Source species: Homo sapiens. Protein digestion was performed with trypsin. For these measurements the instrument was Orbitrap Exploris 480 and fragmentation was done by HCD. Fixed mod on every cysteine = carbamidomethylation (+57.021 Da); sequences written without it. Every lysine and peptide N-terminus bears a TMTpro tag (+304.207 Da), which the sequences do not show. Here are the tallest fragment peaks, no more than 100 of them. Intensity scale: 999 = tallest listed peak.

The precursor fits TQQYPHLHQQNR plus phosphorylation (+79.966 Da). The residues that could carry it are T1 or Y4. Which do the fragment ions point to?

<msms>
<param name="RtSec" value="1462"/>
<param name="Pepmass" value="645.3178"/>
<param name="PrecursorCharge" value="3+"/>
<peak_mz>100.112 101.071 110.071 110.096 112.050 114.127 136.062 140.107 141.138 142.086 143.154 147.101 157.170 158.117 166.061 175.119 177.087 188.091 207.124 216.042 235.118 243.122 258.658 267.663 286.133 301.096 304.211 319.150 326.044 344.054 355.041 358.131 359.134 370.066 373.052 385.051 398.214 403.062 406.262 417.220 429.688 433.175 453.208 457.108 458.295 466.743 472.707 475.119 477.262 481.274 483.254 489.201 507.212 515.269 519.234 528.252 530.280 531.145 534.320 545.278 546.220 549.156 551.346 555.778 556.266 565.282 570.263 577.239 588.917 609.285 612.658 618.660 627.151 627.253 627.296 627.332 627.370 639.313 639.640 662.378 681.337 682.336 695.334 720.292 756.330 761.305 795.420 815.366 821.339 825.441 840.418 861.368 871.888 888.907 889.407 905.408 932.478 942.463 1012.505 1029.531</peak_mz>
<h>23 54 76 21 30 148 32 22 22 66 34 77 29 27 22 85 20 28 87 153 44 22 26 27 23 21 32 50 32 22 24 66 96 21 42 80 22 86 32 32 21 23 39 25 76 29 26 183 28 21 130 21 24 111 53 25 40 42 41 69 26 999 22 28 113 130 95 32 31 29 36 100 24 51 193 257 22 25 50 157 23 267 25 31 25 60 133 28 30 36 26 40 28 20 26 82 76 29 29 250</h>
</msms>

The site is Y4: TQQY(ph)PHLHQQNR. b1 at 406.262, b2 at 534.320 and b3 at 662.378 will fit Y4 but will not fit T1.

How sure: almost certain, 99%
Peak labels:
175.119	y1 +R
417.220	y3 +QN
545.278	y4 +Q
682.336	y5 +H
795.420	y6 +L
398.214	y6++
932.478	y7 +H
466.743	y7++
1029.531	y8 +P
515.269	y8++
406.262	b1 +T
534.320	b2 +Q
662.378	b3 +Q
905.408	b4 +Y(ph)
570.263	b6++ +PH
695.334	b8++ +LH
528.252	y4-NH3
1012.505	y8-NH3
756.330	y11-NH3++
612.658	prec-H3PO4+++
639.313	prec-H2O+++
639.640	prec-NH3+++
101.071	imm. Q
110.071	imm. H
216.042	imm. Y(ph)